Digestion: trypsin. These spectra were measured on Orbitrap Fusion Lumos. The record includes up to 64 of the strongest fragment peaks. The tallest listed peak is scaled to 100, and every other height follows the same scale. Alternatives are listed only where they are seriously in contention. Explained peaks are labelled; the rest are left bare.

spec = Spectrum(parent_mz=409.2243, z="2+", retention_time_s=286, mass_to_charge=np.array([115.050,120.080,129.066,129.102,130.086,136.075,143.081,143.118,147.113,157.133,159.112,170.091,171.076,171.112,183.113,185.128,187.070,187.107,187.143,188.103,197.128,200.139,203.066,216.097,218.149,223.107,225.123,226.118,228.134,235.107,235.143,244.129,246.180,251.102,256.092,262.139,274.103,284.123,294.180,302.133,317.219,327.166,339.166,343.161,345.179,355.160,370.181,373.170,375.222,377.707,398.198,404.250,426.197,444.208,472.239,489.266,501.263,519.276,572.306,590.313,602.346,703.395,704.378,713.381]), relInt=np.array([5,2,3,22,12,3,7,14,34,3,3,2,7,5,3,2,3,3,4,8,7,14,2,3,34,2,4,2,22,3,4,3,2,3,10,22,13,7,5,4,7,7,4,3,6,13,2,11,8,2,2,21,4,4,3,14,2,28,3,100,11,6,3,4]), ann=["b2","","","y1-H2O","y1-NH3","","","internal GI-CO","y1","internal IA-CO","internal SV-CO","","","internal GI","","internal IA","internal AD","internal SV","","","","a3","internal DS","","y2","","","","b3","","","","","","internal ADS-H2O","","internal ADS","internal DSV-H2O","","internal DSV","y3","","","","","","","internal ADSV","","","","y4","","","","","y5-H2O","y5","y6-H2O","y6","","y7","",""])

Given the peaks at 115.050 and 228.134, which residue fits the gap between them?
Observed 113.084, residue mass 113.084, matched to leucine or isoleucine (L/I).

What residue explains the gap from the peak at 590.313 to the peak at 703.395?
Spacing 113.082 -> leucine or isoleucine (L/I), residue mass 113.084.

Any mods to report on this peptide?
Negative.

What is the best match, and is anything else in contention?
GGIADSVAK
Confidence in the match: 99%
Could also be: -

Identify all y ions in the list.
y1, y2, y3, y4, y5, y6 and y7.

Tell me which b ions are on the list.
b2 and b3.

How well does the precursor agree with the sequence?
Calculation gives m/z 409.2243, hence an error of -0.1 ppm.